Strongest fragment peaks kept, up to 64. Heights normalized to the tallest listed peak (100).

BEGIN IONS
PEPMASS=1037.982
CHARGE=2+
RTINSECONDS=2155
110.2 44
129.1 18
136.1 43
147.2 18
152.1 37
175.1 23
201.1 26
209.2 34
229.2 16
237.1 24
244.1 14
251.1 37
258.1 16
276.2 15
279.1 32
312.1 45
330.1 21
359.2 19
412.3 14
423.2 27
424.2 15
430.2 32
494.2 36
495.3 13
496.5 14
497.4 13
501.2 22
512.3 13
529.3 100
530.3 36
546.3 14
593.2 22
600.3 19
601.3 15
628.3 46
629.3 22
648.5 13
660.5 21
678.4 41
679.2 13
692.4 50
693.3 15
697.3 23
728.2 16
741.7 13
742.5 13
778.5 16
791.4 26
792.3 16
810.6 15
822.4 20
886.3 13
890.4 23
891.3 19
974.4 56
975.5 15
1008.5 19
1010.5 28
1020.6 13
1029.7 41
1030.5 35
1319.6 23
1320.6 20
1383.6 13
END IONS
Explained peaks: y1 (147.2), y2 (276.2), y3 (423.2), y4 (494.2), y5 (593.2), y6 (692.4), y8 (886.3), b2 (279.1), b4 (529.3), b5 (628.3), b7 (890.4), b12 (1383.6), b14^2 (791.4), y1-H2O (129.1), y2-H2O (258.1), a2 (251.1), a5 (600.3), a4 or y9^2 (501.2), Imm-H (110.2), Imm-Y (136.1), y4+i (495.3), b4+i (530.3), b5+i (629.3), y6+i (693.3)
Putative peptide: DYIHVM(+15.99)DLADGHVVAM(+15.99)EK
Confidence: 99%
Mods: oxidation on M6 and oxidation on M16 | Share of listed intensity explained: 45% | Bond coverage: 11 of 17 | Neutral mass: 2073.949 Da | Order taken from the database: D1-Y2, I3-H4, M6-D7, L8-D10, G11-H12

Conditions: Sample organism: Escherichia coli. Overnight Mueller-Hinton II broth cultures pelleted; lysis in deoxycholate buffer with heat and sonication, reduction, alkylation, acetone precipitation, trypsin digestion; nano-LC C18 90-min gradient, Orbitrap Fusion Lumos DDA, HCD with ion trap MS/MS. Experimental condition: material: cell pellet; medium: Mueller-Hinton II broth; time: overnight culture. For digestion, trypsin was used. Setup: Orbitrap Fusion Lumos, HCD. Fragment m/z values are accurate only to about 0.5.